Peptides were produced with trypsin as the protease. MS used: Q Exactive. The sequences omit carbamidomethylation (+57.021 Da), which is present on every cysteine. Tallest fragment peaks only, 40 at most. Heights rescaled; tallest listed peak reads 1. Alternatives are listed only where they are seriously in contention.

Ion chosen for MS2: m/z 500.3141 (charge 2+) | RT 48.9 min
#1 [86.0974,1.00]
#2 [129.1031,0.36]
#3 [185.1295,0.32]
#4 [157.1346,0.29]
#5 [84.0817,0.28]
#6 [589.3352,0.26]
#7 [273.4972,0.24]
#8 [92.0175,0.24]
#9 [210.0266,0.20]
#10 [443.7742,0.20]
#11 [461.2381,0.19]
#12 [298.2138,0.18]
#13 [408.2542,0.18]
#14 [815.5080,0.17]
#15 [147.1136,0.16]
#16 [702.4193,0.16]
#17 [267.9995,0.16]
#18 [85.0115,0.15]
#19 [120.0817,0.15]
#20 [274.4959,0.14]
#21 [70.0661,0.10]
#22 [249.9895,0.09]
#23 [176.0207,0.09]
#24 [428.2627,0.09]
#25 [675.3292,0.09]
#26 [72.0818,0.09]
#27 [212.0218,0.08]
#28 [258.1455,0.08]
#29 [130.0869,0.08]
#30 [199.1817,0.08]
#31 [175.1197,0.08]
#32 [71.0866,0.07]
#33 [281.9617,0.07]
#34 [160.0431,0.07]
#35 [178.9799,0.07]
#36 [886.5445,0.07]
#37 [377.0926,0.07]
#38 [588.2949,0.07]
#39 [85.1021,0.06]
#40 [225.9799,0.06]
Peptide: LALIKGEQK
Confidence: high, 90%
Close rivals: LALLKGEQK [very low, 10%]
The I/L forms fit the peaks equally well.
Modifications: none; Chemical formula: C45H82N12O13; Mass error: +1.2 ppm; Matched intensity: 60%; Cleavages seen: 6 of 8
Annotation (top candidate):
86.0974: Imm-L/I
129.1031: y1-H2O
185.1295: b2
157.1346: a2
84.0817: Imm-K-NH3
589.3352: y5
443.7742: y8^2
461.2381: y4
298.2138: b3
408.2542: y7^2
815.5080: y7
147.1136: y1
702.4193: y6
258.1455: y2-NH3
130.0869: y1-NH3
886.5445: y8